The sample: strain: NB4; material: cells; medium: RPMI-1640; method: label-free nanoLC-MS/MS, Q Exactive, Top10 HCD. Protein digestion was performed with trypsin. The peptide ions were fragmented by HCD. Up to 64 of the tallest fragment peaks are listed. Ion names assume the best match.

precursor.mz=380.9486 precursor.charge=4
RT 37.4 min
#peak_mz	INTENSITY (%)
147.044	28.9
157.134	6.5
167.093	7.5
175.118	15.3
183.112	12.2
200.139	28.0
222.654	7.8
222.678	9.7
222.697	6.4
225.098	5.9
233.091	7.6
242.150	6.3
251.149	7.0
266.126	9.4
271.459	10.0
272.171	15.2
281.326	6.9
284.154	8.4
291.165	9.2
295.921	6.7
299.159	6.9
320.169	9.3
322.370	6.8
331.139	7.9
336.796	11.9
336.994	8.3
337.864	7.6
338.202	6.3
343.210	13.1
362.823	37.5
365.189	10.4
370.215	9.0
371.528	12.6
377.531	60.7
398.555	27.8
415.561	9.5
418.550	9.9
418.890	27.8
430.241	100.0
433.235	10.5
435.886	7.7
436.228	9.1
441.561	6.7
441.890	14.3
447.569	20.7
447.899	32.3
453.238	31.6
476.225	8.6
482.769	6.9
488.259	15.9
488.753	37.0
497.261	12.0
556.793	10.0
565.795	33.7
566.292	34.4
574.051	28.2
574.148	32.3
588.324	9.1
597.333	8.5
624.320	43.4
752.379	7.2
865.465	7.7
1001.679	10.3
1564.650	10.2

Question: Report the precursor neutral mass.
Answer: 1519.765 Da. Working: subtract the proton mass 1.00728 from the m/z, then multiply by 4.

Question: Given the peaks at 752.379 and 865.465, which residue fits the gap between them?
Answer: Gap of 113.086 observed, consistent with residue mass 113.084 for leucine or isoleucine (L/I).

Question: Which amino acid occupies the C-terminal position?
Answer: It is arginine (R).

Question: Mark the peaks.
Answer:
- 175.118: y1
- 272.171: y2
- 343.210: y3
- 430.241: y4
- 284.154: y5 2+
- 624.320: y6
- 752.379: y7
- 865.465: y8
- 433.235: y8 2+
- 497.261: y9 2+
- 565.795: y10 2+
- 377.531: y10 3+
- 453.238: y12 3+
- 488.259: y9-H2O 2+
- 488.753: y9-NH3 2+
- 556.793: y10-H2O 2+
- 225.098: internal HS
- 242.150: internal QI
- 251.149: internal LH
- 266.126: internal HQ
- 436.228: internal IQGH
- 566.292: y10 2+ 13C

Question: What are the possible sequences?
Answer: YNLHQIQGHSAPR (very high)

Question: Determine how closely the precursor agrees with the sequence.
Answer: Theory gives m/z 380.9484; the error is then +0.6 ppm.

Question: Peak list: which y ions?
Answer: y1, y2, y3, y4, y5, y6, y7, y8, y9, y10 and y12.

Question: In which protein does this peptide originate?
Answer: RNA/RNP complex-1-interacting phosphatase (DUSP11, O75319), residues 239 to 251.